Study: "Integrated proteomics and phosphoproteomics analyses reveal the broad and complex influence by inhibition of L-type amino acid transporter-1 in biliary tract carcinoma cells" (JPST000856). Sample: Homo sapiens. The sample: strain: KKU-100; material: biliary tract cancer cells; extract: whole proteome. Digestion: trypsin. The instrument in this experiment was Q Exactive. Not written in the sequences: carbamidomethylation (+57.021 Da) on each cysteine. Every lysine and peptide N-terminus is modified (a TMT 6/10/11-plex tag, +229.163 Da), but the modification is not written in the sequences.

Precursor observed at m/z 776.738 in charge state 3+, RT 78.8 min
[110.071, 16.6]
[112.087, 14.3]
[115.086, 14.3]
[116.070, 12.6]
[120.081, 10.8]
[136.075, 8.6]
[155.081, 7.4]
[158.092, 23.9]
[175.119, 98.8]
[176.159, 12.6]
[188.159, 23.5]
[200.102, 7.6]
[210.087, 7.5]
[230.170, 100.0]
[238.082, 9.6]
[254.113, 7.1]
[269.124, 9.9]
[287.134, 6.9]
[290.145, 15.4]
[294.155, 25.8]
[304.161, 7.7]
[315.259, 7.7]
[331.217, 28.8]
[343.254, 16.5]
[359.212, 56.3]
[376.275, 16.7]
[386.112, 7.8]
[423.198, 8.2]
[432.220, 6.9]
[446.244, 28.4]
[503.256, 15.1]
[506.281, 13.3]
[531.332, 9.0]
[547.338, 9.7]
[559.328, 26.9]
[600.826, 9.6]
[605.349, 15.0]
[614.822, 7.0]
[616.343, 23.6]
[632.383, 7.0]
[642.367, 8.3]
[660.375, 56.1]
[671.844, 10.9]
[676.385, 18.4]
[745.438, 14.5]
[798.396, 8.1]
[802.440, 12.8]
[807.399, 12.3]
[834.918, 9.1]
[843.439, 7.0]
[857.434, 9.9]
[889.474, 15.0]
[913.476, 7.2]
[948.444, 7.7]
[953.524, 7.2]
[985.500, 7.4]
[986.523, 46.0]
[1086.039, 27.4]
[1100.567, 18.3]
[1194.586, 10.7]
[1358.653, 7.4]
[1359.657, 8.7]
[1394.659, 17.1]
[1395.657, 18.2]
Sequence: ESLTPGREENPSSVLAQER
P(correct): 99%
Molecular formula: C94[13C]4H163N28[15N]O36
Monoisotopic mass: 2327.1920 Da
Matched intensity: 63%
Bonds covered: 15 of 18
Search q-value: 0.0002
Protein match: Glucocorticoid receptor (NR3C1, P04150)
Organism: Homo sapiens
Neutral mass: 2327.192 Da
Residues whose order the peaks leave open: P5-R7
What each peak is:
175.119  y(1)
304.161  y(2)
432.220  y(3)
503.256  y(4)
616.343  y(5)
802.440  y(7)
889.474  y(8)
986.523  y(9)
1100.567  y(10)
1358.653  y(12)
834.918  y(15)++
985.500  y(18)++
359.212  b(1)
446.244  b(2)
559.328  b(3)
660.375  b(4)
614.822  b(9)++
671.844  b(10)++
807.399  b(13)++
913.476  b(15)++
158.092  y(1)-NH3
287.134  y(2)-NH3
642.367  b(4)-H2O
953.524  b(7)-NH3
798.396  b(13)-H2O++
331.217  a(1)
531.332  a(3)
632.383  a(4)
155.081  int. PG
200.102  int. AQ
112.087  R-NH3 immonium
230.170  cleaved tag
1359.657  y(12) isotope